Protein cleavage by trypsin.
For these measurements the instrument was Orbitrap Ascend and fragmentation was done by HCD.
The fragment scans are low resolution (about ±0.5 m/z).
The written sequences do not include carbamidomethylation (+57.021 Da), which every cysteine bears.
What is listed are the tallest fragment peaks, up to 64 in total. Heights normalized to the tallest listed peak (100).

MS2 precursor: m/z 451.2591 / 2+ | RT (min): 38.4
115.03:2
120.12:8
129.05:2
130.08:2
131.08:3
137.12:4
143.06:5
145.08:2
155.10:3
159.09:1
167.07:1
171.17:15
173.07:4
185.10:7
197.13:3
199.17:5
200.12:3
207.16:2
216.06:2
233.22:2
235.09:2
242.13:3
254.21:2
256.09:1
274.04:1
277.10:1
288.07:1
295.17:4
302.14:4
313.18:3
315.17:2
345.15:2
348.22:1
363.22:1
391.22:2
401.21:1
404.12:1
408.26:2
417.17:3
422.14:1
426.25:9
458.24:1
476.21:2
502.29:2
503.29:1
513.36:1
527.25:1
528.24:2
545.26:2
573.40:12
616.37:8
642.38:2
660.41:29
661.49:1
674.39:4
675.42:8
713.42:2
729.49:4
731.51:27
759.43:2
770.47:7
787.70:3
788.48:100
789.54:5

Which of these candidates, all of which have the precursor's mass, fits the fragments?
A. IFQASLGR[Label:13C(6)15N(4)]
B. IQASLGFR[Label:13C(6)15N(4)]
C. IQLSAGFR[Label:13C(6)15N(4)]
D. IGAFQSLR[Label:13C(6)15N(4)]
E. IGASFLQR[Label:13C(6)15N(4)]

E
Count the b and y ions that match: 5 for A, 8 for B, 6 for C, 7 for D and 10 for E.

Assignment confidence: confident
Assignments: 120.12 (immonium F) | 143.06 (a2) | 171.17 (b2) | 185.10 (y1) | 242.13 (b3) | 295.17 (y2-H2O) | 313.18 (y2) | 408.26 (y3-H2O) | 426.25 (y3) | 573.40 (y4) | 642.38 (y5-H2O) | 660.41 (y5) | 661.49 (y5 iso1) | 731.51 (y6) | 770.47 (y7-H2O) | 788.48 (y7) | 789.54 (y7 iso1)